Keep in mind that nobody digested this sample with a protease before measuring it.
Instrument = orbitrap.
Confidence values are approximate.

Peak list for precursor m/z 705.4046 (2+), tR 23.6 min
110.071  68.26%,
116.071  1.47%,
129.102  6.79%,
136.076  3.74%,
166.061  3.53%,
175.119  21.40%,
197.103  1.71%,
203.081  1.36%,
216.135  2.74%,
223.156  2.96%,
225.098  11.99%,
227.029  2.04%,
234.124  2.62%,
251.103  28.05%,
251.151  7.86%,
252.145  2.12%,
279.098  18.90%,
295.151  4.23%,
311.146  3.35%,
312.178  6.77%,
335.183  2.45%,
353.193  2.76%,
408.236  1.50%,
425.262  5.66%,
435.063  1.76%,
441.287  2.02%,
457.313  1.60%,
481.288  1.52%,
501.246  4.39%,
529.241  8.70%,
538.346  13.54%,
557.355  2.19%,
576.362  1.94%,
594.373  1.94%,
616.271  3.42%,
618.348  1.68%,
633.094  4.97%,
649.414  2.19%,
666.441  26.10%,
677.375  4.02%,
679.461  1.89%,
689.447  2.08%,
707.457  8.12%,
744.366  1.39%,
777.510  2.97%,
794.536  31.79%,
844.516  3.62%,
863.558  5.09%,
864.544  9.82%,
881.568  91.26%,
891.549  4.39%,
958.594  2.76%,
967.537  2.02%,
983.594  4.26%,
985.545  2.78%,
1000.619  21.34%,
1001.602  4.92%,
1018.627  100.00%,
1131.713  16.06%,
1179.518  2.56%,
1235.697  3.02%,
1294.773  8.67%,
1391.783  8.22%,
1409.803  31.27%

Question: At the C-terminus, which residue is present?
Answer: Residue: arginine (R).

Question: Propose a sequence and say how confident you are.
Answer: DYIHSKKLIHR
Posterior probability: 0.99
Close rivals: none

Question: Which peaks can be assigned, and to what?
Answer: Imm-H at 110.07, Imm-Y at 136.08, y1 at 175.12, HS-CO internal at 197.10, SK internal at 216.14, IH-CO internal at 223.16, HS internal at 225.10, a2 at 251.10, IH internal at 251.15, b2 at 279.10, y2-NH3 at 295.15, y2 at 312.18, HSK-H2O internal at 335.18, HSK internal at 353.19, y3-NH3 at 408.24, y3 at 425.26, y7++ at 441.29, SKKL internal at 457.31, HSKK internal at 481.29, a4 at 501.25, b4 at 529.24, y4 at 538.35, y9-H2O++ at 557.36, b5 at 616.27, b10++ at 618.35, y5-NH3 at 649.41, y5 at 666.44, b6 at 744.37, y6-NH3 at 777.51, y6 at 794.54, y7-H2O at 863.56, y7-NH3 at 864.54, y7 at 881.57, b8-H2O at 967.54, b8 at 985.55, y8-H2O at 1000.62, y8-NH3 at 1001.60, y8 at 1018.63, y9 at 1131.71, b10 at 1235.70, y10 at 1294.77, precursor at 1409.80

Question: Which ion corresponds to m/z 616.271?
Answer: For m/z 616.271, the assignment is b5: the first 5 residues (DYIHS), charge 1+.

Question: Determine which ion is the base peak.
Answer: For m/z 1018.627, the assignment is y8: the last 8 residues (HSKKLIHR), charge 1+.

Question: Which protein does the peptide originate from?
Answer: Interferon-induced, double-stranded RNA-activated protein kinase (EIF2AK2, P19525), residues 403 to 413.